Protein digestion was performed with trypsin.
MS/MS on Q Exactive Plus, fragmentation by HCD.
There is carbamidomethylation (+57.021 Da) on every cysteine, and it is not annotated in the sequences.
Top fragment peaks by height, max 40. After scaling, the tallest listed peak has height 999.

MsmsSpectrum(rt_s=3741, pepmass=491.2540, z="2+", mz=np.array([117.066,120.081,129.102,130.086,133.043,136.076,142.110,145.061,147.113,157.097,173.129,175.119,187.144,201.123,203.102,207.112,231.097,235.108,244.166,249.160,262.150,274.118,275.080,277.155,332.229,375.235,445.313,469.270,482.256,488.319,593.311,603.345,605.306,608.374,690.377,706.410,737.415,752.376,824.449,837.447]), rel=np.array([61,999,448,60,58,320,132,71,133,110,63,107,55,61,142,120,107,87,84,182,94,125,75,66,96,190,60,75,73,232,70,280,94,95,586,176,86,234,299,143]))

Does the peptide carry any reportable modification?
No modifications to list.

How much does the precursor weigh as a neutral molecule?
980.493 Da, found by subtracting 1.00728 from the m/z and multiplying the difference by 2.

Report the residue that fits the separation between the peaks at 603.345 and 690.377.
The difference is 87.032, which corresponds to serine (S), residue mass 87.032.

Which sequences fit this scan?
GSFSDIISR 0.99

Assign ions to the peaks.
{"117.07": "a2", "120.08": "F immonium", "145.06": "b2", "173.13": "internal IS-CO", "175.12": "y1", "201.12": "internal IS", "207.11": "internal SF-CO", "235.11": "internal SF", "262.15": "y2", "274.12": "b3-H2O", "375.24": "y3", "488.32": "y4", "603.35": "y5", "690.38": "y6", "837.45": "y7"}

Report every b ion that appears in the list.
b2.

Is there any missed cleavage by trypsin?
The peptide contains none.

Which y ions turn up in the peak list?
y1, y2, y3, y4, y5, y6 and y7.

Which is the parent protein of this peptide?
Nuclear pore complex protein (AXG93_4620s1100, A0A176VZE8), residues 704 to 712 (not unique: other genes encoding it, 1).